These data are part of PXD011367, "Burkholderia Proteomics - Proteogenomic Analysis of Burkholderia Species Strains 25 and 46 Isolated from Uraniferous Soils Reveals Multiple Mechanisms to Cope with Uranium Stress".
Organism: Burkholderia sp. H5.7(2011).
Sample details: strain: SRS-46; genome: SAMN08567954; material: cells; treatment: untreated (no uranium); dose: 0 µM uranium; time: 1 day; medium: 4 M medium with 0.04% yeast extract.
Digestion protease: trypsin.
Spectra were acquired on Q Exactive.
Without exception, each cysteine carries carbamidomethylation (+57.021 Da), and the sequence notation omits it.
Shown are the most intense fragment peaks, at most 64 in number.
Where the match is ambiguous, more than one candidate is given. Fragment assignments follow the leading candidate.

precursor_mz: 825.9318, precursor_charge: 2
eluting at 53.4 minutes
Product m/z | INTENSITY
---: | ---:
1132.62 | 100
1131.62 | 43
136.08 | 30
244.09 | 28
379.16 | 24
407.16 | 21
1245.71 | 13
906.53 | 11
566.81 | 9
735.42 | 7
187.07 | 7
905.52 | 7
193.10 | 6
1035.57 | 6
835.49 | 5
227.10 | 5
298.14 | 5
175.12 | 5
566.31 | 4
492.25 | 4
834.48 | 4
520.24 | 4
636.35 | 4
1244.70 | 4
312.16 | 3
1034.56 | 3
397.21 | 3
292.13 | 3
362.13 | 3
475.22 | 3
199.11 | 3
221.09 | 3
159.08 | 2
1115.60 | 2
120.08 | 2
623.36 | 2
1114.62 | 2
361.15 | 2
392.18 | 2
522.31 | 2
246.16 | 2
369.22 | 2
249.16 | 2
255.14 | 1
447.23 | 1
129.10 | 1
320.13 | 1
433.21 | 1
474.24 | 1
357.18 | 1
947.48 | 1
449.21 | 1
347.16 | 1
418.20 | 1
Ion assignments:
y1 +R	175.12
y2 +A	246.16
y4 +YL	522.31
y5 +N	636.35
y6 +V	735.42
y7 +V	834.48
y8 +A	905.52
y9 +E	1034.56
y10 +P	1131.62
y10^2+	566.31
y11 +L	1244.70
b2 +DA	187.07
b3 +G	244.09
b4 +Y	407.16
b5 +L	520.24
a2	159.08
a4	379.16
a5	492.25
int. GY-CO	193.10
int. PE-CO	199.11
int. GY	221.09
int. PE	227.10
int. AGY	292.13
int. PEA	298.14
int. PEAV	397.21
Y immonium	136.08
Peptide: DAGYLPEAVVNYLAR
Confidence: almost certain, 99%
Mods: none | Chemical formula: C75H115N19O23 | Calculated mass: 1649.8413 Da | Matched intensity: 56% | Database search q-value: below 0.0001 | From protein: Glutamate--tRNA ligase (gltX, A0AAW3MXM5) | Protein positions: 258-272 | Measured neutral mass: 1649.849 Da | Stretches of unproven order: D1-A2, Y12-L13